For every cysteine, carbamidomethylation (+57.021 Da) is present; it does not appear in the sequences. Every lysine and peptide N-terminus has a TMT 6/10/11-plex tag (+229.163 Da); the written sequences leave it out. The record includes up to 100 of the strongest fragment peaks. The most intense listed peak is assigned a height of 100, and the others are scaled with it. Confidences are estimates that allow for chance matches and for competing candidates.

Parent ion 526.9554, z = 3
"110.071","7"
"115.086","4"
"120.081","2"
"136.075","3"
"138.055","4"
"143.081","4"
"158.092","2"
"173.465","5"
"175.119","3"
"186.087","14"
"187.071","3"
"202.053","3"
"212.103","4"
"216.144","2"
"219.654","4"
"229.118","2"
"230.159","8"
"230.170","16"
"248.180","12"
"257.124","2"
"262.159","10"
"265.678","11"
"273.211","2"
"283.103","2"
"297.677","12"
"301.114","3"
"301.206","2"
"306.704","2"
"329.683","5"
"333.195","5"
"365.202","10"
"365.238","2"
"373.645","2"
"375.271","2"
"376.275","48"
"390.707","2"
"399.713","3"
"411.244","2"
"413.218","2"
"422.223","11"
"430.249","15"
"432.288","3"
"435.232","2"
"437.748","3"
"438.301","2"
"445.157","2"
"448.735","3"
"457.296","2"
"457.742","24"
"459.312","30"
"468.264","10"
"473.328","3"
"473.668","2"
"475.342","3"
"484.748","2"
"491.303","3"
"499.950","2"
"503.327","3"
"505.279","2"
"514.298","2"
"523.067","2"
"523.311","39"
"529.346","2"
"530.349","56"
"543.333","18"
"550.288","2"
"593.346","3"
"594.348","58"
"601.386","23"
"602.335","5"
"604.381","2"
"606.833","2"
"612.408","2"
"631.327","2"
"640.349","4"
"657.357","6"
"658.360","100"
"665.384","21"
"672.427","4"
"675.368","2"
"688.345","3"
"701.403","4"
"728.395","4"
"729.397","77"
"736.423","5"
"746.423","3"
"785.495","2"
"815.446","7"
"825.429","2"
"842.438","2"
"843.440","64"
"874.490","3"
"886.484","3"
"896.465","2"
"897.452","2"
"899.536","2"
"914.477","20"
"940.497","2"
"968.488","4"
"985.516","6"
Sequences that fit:
1. AELDANAAAM(ox)K: confident, 99%
Elemental formula: C61[13C]8H117N15[15N]2O22S
Mass error: -2.9 ppm
Matched intensity: 76%
Protein: 5-methyltetrahydropteroyltriglutamate--homocysteine S-methyltransferase (CTHT_0023250, G0S4R4)
Location: 379-389
Species: Chaetomium thermophilum
Observed mass: 1577.844 Da
Residues the ladder does not order: none
What each peak is:
115.09,int(AA-28)
143.08,int(AA)
158.09,int(AN-28)
186.09,int(AN)
187.07,int(DA)
229.12,int(LD)
230.16,y2-64^2
230.17,tag ion
257.12,int(ANA)
262.16,y2^2
265.68,y3-64^2
273.21,a1
297.68,y3^2
301.11,int(DAN)
301.21,b1
333.20,y4^2
376.28,y1
430.25,b2
459.31,y2-64
523.31,y2
530.35,y3-64
543.33,b3
594.35,y3
601.39,y4-64
640.35,b4-18
658.36,b4
665.38,y4
672.43,y5-64
701.40,a5
729.40,b5
736.42,y5
815.45,a6
825.43,b6-18
843.44,b6
886.48,a7
896.47,b7-18
897.45,b7-17
914.48,b7
968.49,b8-17
985.52,b8

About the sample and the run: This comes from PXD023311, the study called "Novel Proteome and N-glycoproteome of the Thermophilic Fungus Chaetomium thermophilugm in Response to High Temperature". Taxon: Thermochaetoides thermophila. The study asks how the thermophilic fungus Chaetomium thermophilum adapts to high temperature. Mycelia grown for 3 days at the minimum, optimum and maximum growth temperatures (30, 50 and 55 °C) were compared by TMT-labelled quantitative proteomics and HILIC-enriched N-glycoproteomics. The sample: strain: CGMCC 3.17990; material: mycelium; medium: CCM medium; time: 3 days growth; temperature: 30, 50 and 55 °C mixed in one TMT set; fraction: 13. Cleavage enzyme: trypsin. Spectra from Q Exactive Plus, fragmentation method HCD.